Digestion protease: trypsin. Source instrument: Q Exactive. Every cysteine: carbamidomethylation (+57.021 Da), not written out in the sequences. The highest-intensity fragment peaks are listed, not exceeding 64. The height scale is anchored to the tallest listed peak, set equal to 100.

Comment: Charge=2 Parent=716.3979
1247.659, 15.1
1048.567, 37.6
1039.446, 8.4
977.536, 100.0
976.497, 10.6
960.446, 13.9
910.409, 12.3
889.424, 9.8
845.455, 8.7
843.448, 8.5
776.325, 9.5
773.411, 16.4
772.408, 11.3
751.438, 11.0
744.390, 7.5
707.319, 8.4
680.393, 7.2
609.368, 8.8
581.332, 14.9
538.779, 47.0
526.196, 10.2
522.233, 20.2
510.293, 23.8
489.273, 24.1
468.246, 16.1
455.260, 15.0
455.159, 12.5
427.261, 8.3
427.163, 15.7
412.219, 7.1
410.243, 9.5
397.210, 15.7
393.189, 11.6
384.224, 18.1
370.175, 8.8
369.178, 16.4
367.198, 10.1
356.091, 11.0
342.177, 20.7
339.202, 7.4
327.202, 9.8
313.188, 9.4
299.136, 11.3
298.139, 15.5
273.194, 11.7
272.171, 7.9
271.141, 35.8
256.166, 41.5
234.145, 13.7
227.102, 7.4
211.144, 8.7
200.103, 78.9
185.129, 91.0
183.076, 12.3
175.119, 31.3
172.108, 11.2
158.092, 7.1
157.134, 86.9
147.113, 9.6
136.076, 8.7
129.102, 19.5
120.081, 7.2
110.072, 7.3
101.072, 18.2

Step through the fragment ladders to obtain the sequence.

Precursor m/z 716.3979 at 2+ works out to 1430.781 Da neutral mass.

y-ion series, C-terminus onward, starting at 19.018 (water plus a proton):
y1 147.113: +128.095 = K
y2 234.145: +87.032 = S
y3 397.210: +163.065 = Y
y4 510.293: +113.083 = L/I
y5 609.368: +99.075 = V
y6 680.393: +71.025 = A
y7 751.438: +71.045 = A
y9 977.536: +226.098 = tentatively E + P, order unknown
y10 1048.567: +71.031 = A
y12 1247.659: +199.092 = tentatively A + Q, order unknown
From the final y ion to the whole peptide (MH+): 184.13 = tentatively A + L/I, order unknown

b ladder, read from the N-terminal end, beginning with a proton (1.007):
b2 185.129: +184.122 = tentatively A + L/I, order unknown
b3 256.166: +71.037 = A
b4 384.224: +128.058 = Q
b5 455.260: +71.036 = A

Result: <184.122>AQA<226.098>AAVLYSK, incomplete where a mass is shown. I and L are not distinguished.

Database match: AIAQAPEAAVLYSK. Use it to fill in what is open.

Gap 184.122 -> AI (184.121)
Gap 226.098 -> PE (226.095)
Its calculated mass is 1430.777 Da, and the precursor gives 1430.781.

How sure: 0.99
Peak identities:
ion	m/z
Imm-Q	101.072
y1-H2O	129.102
Imm-Y	136.076
y1	147.113
a2	157.134
int(AQ-CO)	172.108
b2	185.129
int(AQ)	200.103
int(PE)	227.102
y2	234.145
b3	256.166
int(AQA)	271.141
int(APE)	298.139
int(IAQ)	313.188
b4-NH3	367.198
int(APEA)	369.178
b4	384.224
y3	397.210
b5	455.260
int(PEAAV)	468.246
y9 2+	489.273
y4	510.293
int(PEAAVL)	581.332
y5	609.368
y6	680.393
y7	751.438
y9	977.536
y10	1048.567
y12	1247.659